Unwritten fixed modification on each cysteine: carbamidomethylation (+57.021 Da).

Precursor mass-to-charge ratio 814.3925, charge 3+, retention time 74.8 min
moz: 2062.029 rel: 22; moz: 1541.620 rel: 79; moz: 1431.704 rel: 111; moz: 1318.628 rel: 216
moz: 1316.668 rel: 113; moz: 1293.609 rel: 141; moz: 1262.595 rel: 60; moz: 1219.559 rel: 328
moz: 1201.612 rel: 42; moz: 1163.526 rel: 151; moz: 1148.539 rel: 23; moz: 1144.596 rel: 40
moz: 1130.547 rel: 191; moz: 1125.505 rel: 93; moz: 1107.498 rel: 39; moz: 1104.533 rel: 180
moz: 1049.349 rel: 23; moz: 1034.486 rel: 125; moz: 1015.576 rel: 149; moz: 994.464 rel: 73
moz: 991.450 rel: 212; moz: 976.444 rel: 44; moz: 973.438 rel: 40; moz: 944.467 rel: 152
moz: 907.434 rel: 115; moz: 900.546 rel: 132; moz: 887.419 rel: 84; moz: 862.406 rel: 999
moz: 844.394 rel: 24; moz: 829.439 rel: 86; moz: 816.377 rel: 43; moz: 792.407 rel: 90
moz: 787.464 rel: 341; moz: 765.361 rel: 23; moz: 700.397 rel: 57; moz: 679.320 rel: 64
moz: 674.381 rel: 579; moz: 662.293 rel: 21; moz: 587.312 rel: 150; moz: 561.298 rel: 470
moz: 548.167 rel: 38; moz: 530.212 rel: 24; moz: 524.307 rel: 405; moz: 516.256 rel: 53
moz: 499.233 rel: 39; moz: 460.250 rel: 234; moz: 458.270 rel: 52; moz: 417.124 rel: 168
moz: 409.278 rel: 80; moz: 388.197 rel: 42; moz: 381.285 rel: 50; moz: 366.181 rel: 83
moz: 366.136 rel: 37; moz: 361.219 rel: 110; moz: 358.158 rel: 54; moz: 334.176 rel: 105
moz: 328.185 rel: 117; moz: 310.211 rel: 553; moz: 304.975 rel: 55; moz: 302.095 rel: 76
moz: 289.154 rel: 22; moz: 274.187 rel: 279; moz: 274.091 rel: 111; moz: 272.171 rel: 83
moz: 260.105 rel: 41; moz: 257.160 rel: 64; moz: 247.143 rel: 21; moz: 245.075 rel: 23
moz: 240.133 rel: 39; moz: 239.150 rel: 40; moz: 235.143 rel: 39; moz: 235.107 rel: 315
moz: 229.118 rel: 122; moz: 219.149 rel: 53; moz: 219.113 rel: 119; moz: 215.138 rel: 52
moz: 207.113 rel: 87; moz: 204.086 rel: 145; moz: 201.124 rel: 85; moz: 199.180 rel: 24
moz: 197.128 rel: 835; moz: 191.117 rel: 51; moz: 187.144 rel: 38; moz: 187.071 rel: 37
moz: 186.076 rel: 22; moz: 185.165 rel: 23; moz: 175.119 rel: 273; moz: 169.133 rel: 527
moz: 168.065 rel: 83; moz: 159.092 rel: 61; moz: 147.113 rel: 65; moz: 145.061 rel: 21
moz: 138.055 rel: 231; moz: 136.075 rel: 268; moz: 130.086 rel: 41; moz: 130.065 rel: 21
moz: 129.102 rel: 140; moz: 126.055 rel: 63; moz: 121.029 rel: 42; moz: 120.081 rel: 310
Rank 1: KQMQYLDSMN(+0.98)GEDLLLTGEVR (0.98)
PTMs: deamidation on N10 | Theoretical neutral mass: 2440.1614 Da | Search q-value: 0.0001 | Precursor neutral mass: 2440.156 Da | Residues whose order the peaks leave open: K1-Q2, N10-E12, G18-E19
Peak identities:
674.38 → y6
561.30 → y5
787.46 → y7
120.08 → b2-H2O^2
274.19 → y2
175.12 → y1
136.08 → imm. Y
460.25 → y4
417.12 → int(N(+0.98)GED)
1015.58 → y9
900.55 → y8
907.43 → b7
1316.67 → y12
1125.51 → b9
792.41 → b6
1541.62 → b13
302.10 → int(N(+0.98)GE)
994.46 → b8
257.16 → b2
679.32 → b5
358.16 → int(EDL)
516.26 → b4
976.44 → b8-H2O
816.38 → y15-H2O^2
388.20 → b3
239.15 → b2-H2O
499.23 → b4-NH3
1107.50 → b9-H2O
240.13 → b2-NH3
662.29 → b5-NH3

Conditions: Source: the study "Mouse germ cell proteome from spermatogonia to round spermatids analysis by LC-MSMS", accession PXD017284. Sample organism: Mus musculus. Recorded for this sample: material: male germ cells; time: round spermatids; fraction: fraction 1. Proteolysis: trypsin. Peptides were fragmented with HCD and the spectra were recorded on Q Exactive HF.